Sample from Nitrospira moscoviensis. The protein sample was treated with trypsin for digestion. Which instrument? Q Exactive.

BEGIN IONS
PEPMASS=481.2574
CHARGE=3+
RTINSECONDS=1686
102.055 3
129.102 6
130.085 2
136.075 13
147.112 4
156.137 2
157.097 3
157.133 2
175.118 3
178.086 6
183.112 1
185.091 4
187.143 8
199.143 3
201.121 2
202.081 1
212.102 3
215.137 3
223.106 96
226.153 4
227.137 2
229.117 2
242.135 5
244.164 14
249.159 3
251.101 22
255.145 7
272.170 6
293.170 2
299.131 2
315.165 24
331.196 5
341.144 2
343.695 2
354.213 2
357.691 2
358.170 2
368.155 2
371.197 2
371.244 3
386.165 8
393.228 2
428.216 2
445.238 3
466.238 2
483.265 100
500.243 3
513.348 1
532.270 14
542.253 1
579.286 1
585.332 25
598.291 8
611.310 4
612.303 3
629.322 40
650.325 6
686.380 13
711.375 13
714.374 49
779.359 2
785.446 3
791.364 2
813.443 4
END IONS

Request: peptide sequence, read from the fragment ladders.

Charge 3+ and m/z 481.2574 put the neutral mass of the precursor at 1440.750 Da.

The y series goes from the C-terminus, and its starting value is water plus a proton (19.018):
y1 147.112: +128.094 = K
y2 244.164: +97.052 = P
y3 331.196: +87.032 = S
y4 445.238: +114.042 = N
y5 532.270: +87.032 = S
y6 629.322: +97.052 = P
From the final y ion to the whole peptide (MH+): 812.44 = a gap, not read here

b fragments, read from the N-terminus, starting with one proton (1.007):
b2 215.137: +214.130 = a gap that may be L/I + T (this step gives no order)
b(n) 585.332: +370.195 = a gap, not read here
b(n) 714.374: +129.042 = E
b(n) 813.443: +99.069 = V

From these steps alone: [gap 214.130][gap 370.195]EVPSNSPK.

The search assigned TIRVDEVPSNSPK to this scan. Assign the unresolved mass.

The gap of 214.130 is TI, calculated 214.132.
The gap of 370.195 is RVD, calculated 370.196.
The whole peptide comes to 1440.757 Da, against 1440.750 measured.

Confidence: high, 99%
Peak annotations: 714.37 [b6], 629.32 [y6], 585.33 [b5], 315.17 [y6(2+)], 532.27 [y5], 244.16 [y2], 686.38 [a6], 187.14 [a2], 386.17 [internal PSNS], 129.10 [y1-H2O], 331.20 [y3], 611.31 [y6-H2O], 226.15 [y2-H2O], 813.44 [b7], 147.11 [y1], 785.45 [a7], 102.06 [immonium E], 445.24 [y4], 500.24 [internal RVDE], 215.14 [b2], 157.10 [y3-H2O(2+)], 299.13 [internal PSN], 130.09 [y1-NH3], 227.14 [y2-NH3], 428.22 [y4-NH3], 357.69 [b6(2+)], 293.17 [b5(2+)], 354.21 [b3-NH3]